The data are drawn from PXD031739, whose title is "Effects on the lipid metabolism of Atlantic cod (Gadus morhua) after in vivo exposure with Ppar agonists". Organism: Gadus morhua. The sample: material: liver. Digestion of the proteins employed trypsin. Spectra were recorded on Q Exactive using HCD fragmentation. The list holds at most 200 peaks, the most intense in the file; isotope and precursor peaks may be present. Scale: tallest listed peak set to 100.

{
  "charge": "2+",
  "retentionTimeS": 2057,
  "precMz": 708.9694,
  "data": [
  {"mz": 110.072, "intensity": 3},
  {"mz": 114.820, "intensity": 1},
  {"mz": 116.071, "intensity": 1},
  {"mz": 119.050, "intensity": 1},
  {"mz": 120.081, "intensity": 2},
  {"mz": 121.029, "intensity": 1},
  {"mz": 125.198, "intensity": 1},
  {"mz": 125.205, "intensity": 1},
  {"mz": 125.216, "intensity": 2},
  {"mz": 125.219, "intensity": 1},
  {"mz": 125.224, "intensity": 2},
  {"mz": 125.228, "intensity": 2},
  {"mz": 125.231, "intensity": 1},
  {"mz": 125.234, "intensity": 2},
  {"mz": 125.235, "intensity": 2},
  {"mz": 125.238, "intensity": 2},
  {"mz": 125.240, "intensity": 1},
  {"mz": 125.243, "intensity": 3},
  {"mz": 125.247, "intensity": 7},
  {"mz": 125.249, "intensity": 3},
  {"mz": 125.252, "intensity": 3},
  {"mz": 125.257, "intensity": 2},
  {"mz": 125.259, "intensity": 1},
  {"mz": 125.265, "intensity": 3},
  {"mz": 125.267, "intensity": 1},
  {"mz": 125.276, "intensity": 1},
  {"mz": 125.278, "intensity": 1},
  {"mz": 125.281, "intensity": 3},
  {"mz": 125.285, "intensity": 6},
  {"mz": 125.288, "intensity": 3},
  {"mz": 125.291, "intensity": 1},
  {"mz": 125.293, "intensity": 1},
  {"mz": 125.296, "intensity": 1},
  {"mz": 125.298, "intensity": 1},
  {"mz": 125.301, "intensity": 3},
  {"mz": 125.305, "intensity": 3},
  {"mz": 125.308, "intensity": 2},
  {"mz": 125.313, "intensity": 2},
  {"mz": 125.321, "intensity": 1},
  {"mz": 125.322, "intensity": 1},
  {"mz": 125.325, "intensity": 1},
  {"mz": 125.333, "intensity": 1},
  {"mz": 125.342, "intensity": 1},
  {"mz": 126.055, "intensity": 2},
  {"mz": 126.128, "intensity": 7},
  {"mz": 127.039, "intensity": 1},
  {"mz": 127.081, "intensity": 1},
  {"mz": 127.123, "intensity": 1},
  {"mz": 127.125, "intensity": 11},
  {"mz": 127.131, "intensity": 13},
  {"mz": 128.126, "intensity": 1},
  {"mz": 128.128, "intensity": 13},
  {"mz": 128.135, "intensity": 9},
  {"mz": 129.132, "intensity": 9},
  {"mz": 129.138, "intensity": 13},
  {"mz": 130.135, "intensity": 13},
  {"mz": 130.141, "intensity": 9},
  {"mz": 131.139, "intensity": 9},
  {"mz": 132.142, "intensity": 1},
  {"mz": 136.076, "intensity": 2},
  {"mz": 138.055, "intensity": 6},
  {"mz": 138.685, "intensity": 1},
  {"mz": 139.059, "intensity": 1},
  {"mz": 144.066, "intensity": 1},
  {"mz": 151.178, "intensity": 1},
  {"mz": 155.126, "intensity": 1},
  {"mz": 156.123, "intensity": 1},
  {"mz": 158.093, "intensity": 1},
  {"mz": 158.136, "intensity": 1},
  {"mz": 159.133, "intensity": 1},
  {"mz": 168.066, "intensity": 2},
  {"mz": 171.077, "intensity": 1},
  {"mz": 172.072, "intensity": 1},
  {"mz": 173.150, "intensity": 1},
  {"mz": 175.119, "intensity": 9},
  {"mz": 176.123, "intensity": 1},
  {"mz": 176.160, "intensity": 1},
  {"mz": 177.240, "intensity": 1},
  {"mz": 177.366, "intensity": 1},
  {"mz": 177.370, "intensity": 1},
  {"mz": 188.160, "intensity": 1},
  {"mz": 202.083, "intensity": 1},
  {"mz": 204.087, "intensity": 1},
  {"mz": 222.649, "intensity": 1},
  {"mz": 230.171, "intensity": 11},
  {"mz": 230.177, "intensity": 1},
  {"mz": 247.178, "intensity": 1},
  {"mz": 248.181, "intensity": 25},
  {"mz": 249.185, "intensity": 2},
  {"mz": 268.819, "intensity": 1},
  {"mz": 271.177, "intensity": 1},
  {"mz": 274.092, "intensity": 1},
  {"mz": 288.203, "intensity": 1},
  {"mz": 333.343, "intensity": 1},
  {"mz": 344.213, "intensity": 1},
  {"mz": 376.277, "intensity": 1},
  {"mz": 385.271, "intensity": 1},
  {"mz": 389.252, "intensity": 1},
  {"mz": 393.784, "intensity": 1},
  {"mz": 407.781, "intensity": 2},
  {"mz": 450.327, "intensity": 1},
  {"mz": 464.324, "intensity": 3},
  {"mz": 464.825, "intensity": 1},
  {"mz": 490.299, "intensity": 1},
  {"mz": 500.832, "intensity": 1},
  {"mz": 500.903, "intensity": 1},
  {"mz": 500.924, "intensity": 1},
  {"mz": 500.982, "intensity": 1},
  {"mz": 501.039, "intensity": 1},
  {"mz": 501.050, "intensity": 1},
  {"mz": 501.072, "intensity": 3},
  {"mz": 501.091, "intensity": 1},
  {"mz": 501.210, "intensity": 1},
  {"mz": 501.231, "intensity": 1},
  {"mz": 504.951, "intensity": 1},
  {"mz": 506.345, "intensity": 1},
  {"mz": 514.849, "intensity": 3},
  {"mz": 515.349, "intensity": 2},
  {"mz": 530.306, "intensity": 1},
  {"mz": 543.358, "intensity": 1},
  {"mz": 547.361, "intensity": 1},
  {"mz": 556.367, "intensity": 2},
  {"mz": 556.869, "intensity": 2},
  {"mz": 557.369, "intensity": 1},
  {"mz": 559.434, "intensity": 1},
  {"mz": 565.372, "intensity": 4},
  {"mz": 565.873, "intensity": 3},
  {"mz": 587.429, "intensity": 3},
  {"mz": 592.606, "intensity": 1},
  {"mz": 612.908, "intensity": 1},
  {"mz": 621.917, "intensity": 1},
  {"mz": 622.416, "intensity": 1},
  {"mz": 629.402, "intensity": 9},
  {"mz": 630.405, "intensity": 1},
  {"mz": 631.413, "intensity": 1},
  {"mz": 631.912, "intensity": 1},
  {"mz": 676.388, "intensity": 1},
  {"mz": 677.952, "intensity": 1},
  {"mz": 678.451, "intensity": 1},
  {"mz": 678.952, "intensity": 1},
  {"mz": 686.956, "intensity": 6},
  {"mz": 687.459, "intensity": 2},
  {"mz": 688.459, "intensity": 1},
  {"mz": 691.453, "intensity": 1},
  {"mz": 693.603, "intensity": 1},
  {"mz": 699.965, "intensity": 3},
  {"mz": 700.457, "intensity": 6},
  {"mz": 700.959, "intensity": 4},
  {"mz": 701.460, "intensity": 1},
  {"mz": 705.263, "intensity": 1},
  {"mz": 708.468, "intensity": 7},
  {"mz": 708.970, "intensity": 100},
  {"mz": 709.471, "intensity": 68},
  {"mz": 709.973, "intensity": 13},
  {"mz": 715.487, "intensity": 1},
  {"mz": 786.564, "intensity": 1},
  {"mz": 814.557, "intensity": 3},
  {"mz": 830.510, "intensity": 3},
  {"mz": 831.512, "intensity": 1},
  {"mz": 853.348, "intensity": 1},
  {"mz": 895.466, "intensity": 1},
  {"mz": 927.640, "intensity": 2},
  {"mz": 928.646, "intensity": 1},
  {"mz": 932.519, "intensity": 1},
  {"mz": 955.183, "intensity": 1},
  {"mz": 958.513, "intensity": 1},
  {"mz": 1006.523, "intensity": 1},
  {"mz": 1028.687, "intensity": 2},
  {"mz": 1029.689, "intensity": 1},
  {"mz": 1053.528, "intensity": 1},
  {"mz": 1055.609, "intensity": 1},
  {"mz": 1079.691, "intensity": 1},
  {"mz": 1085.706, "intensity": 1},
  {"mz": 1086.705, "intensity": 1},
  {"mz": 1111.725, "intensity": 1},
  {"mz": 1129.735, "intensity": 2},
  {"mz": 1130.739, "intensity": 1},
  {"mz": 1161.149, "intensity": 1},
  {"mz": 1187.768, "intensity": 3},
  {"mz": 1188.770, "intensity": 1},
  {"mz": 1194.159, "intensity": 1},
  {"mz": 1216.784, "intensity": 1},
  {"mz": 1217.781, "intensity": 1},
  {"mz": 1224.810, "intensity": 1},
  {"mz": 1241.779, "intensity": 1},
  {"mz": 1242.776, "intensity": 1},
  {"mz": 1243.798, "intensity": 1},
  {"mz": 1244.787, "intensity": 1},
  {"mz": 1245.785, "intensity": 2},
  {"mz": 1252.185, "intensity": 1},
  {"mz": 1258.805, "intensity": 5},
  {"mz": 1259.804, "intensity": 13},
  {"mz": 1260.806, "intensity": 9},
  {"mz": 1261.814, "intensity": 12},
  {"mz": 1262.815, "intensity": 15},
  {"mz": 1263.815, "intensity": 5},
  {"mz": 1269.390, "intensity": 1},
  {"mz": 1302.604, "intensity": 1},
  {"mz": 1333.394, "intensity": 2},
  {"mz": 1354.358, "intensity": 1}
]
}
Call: [TMT6plex]-K[TMT6plex]GAVITTIR, confident
Precursor mass error: +0.9 ppm; Intensity explained: 57%; Backbone bonds with an ion: 7 of 8; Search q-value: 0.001; Order not shown by the fragments: G2-A3
Matched peaks: tag reporter 126.128 | tag reporter 127.123 | tag reporter 127.125 | tag reporter 127.131 | tag reporter 128.126 | tag reporter 128.128 | tag reporter 128.135 | tag reporter 129.132 | tag reporter 129.138 | tag reporter 130.135 | tag reporter 130.141 | tag reporter 131.139 | tag reporter isotope 132.142 | y1-NH3 158.093 | y1 175.119 | y1 isotope 176.123 | intact tag 230.171 | y2-NH3 271.177 | y2 288.203 | y3 389.252 | b4++ 407.781 | b5++ 464.324 | b5++ isotope 464.825 | y4 490.299 | b6++ 514.849 | b6++ isotope 515.349 | b7-H2O++ 556.367 | b7-H2O++ isotope 556.869 | b7-H2O++ 2nd isotope 557.369 | a1 559.434 | b7++ 565.372 | b7++ isotope 565.873 | b1 587.429 | b8-H2O++ 612.908 | b8++ 621.917 | b8++ isotope 622.416 | prec-H2O++ 699.965 | prec-NH3++ 700.457 | prec-NH3++ isotope 700.959 | prec-NH3++ 2nd isotope 701.460 | prec++ 708.970 | prec++ isotope 709.471 | prec++ 2nd isotope 709.973 | b3 715.487 | a4 786.564 | b4 814.557 | y8 830.510 | y8 isotope 831.512 | b5 927.640 | b5 isotope 928.646 | b6 1028.687 | b6 isotope 1029.689 | b7-H2O 1111.725 | b7 1129.735 | b7 isotope 1130.739 | b8-H2O 1224.810